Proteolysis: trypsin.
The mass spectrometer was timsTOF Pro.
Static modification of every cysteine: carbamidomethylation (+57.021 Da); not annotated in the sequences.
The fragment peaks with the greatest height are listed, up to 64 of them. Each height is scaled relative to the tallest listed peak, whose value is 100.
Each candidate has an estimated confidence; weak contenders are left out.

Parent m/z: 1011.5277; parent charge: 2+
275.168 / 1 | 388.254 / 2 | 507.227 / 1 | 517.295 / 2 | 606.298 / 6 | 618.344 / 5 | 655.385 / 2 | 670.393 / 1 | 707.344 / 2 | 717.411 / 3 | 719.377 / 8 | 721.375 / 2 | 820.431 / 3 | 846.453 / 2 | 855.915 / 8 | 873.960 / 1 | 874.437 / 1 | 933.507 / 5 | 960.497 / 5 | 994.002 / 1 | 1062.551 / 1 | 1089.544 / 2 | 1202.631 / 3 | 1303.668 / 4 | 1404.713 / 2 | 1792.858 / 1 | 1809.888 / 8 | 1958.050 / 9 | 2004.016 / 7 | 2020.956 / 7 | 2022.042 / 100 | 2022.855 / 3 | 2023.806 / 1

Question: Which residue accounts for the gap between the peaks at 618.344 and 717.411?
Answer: The residue matching the gap of 99.067 is valine (V), residue mass 99.068.

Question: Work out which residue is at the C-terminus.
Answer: Lysine, K.

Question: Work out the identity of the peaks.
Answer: 275.168 = y2 +QK; 388.254 = y3 +L; 517.295 = y4 +E; 618.344 = y5 +T; 717.411 = y6 +V; 846.453 = y7 +E; 960.497 = y8 +N; 1089.544 = y9 +E; 1202.631 = y10 +L; 1303.668 = y11 +T; 855.915 = y14^2 +M(+15.99)M(+15.99)I; 1809.888 = y15 +V; 606.298 = b5; 719.377 = b6 +I; 820.431 = b7 +T; 933.507 = b8 +L; 1062.551 = b9 +E; 1404.713 = b12 +NEV; 1792.858 = y15-NH3; 655.385 = b6-CH4SO; 2022.042 = prec; 507.227 = VM(+15.99)M(+15.99)I internal

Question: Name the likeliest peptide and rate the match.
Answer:
1) IVVM(+15.99)M(+15.99)ITLENEVTELQK	almost certain

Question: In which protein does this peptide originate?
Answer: Uncharacterized protein (GSONMT00012332001, A0A060YH37, Oncorhynchus mykiss), residues 272 to 288; number of other genes with the same peptide: 1.

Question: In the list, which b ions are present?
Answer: b5, b6, b7, b8, b9 and b12.

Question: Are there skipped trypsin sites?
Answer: No.

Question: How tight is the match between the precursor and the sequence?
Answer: Calculated m/z: 1011.5285; error: -0.8 ppm.